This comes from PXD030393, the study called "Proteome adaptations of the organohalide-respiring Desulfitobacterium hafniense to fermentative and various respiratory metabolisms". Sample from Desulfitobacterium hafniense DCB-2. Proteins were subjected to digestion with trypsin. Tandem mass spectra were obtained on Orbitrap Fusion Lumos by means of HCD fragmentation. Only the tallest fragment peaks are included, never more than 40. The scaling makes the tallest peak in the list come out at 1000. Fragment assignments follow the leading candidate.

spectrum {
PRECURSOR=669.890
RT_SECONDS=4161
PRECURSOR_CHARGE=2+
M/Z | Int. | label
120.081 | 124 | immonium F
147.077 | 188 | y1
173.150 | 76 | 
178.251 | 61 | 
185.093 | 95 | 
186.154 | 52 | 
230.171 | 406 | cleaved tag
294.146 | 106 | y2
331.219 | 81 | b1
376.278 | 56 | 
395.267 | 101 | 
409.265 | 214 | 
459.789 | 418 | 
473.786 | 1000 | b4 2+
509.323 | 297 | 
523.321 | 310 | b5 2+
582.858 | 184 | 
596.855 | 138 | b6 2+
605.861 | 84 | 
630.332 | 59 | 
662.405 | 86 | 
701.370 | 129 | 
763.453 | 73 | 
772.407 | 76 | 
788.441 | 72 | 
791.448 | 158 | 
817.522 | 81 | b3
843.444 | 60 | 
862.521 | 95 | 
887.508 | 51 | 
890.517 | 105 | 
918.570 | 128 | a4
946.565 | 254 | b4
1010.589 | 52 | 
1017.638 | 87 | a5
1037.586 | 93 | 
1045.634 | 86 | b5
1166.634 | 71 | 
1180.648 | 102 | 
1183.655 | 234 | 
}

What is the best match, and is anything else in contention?
[TMT6plex]-TK[TMT6plex]EEVFQ
Match confidence: fairly high, 95%

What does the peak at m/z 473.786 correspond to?
The identity of the m/z 473.786 peak is b4 2+: the first 4 residues (TKEE), charge 2+.

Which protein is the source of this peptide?
TRAP dicarboxylate transporter, DctP subunit (Dhaf_4633, B8FXN3), residues 348 to 354.